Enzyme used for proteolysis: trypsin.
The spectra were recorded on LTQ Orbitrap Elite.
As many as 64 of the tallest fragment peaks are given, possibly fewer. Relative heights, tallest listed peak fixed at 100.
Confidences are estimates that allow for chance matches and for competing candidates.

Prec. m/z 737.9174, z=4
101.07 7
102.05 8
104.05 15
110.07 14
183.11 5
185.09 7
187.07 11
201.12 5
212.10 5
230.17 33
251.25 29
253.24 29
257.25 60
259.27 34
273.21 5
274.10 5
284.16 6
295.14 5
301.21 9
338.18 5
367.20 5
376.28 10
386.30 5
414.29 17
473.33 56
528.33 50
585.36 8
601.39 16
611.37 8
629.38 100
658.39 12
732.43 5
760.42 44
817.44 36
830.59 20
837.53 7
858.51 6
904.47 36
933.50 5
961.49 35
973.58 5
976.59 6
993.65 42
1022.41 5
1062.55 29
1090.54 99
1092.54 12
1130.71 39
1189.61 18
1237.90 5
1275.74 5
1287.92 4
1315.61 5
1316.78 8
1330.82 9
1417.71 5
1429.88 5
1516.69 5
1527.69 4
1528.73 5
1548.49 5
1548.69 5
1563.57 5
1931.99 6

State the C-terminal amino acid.
K = lysine.

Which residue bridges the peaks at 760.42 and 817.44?
Gap of 57.02 observed, consistent with residue mass 57.02 for glycine (G).

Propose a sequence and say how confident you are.
1) [TMT6plex]-AINTMGSGEVQTTVTVHYK[TMT6plex]PK[TMT6plex], 99%

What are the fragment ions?
376.28 [y1] | 473.33 [y2] | 830.59 [y3] | 993.65 [y4] | 1130.71 [y5] | 1330.82 [y7] | 1429.88 [y8] | 301.21 [b1] | 414.29 [b2] | 528.33 [b3] | 629.38 [b4] | 760.42 [b5] | 817.44 [b6] | 904.47 [b7] | 961.49 [b8] | 1090.54 [b9] | 1189.61 [b10] | 611.37 [b4-H2O] | 273.21 [a1] | 386.30 [a2] | 601.39 [a4] | 933.50 [a8] | 1062.55 [a9] | 183.11 [int. TV-H2O] | 187.07 [int. GE] | 201.12 [int. TV] | 274.10 [int. SGE] | 338.18 [int. TVH] | 658.39 [int. HYK[TMT6plex]] | 101.07 [immonium Q] | 102.05 [immonium E] | 104.05 [immonium M] | 110.07 [immonium H] | 230.17 [intact tag]